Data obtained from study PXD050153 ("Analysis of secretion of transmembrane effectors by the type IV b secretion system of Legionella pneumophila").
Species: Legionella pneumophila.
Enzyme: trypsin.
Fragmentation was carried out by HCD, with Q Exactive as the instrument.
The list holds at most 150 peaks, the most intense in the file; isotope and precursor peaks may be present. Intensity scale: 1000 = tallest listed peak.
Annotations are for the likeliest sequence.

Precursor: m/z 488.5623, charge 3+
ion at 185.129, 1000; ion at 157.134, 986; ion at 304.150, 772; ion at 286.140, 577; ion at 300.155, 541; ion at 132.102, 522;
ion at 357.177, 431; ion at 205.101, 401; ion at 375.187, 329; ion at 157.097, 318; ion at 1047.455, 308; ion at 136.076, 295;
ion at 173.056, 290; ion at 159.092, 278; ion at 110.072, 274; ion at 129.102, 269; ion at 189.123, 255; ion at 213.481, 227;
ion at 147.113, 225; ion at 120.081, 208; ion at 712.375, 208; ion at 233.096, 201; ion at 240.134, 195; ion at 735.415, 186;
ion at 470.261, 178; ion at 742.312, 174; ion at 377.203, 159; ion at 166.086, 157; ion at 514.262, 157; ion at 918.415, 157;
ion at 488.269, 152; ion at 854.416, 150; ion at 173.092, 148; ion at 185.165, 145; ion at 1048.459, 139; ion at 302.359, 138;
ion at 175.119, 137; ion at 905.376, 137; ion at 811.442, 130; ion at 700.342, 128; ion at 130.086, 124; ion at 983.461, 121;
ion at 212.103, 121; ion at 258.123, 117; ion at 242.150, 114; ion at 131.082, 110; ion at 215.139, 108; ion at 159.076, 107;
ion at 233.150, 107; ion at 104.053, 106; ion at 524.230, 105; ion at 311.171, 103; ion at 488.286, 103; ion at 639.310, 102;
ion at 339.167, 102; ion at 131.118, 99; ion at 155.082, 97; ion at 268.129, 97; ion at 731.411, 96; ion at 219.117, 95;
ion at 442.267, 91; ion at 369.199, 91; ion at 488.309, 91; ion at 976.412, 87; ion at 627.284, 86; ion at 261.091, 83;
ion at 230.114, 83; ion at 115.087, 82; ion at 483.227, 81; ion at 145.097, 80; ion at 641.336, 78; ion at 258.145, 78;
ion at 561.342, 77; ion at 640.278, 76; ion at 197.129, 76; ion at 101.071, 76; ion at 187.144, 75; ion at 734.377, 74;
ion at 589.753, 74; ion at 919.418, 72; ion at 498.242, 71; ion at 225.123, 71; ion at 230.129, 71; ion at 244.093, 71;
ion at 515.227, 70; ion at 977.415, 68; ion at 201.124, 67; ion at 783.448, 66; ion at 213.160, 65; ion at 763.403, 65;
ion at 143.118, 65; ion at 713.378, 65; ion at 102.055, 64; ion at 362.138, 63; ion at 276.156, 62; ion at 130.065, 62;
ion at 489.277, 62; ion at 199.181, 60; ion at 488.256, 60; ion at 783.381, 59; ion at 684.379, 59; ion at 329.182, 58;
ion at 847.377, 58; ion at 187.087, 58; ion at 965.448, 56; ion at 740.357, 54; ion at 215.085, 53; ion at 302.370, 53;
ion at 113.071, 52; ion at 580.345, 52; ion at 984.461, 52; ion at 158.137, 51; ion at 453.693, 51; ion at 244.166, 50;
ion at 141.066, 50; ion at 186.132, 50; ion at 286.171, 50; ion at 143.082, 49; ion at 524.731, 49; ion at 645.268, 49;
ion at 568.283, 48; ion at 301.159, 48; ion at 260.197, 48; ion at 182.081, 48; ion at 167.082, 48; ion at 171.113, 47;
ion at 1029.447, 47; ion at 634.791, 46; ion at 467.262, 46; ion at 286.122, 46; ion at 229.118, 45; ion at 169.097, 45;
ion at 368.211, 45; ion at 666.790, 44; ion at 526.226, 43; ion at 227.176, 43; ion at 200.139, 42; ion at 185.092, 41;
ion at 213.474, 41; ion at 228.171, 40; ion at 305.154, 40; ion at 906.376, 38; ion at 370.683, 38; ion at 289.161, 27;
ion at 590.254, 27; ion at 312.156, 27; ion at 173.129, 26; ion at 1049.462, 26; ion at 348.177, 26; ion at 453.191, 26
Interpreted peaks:
147.113	y1 +K
276.156	y2 +E
377.203	y3 +T
514.262	y4 +H
700.342	y5 +W
847.377	y6 +M[Oxidation]
918.415	y7 +A
1047.455	y8 +E
524.230	y8^2
589.753	y9^2 +M
640.278	y10^2 +T
185.129	b2 +LA
129.102	y1-H2O
130.086	y1-NH3
258.145	y2-H2O
783.381	y6-CH4SO
854.416	y7-CH4SO
983.461	y8-CH4SO
1029.447	y8-H2O
515.227	y8-H2O^2
666.790	y11-H2O^2
157.134	a2
362.138	TME internal
102.055	imm E
104.053	imm M
110.072	imm H
159.092	imm W
158.137	a2 isotope
186.132	b2 isotope
524.731	y8^2 isotope
590.254	y9^2 isotope
919.418	y7 isotope
984.461	y8-CH4SO isotope
1048.459	y8 isotope
1049.462	y8 2nd isotope
Possible identities: {"LATMEAM[Oxidation]WHTEK": 0.99}
PTMs: oxidation on M7
Theoretical neutral mass: 1462.6585 Da
Bonds covered: 10 of 11
Neutral mass: 1462.665 Da
Order not shown by the fragments: L1-A2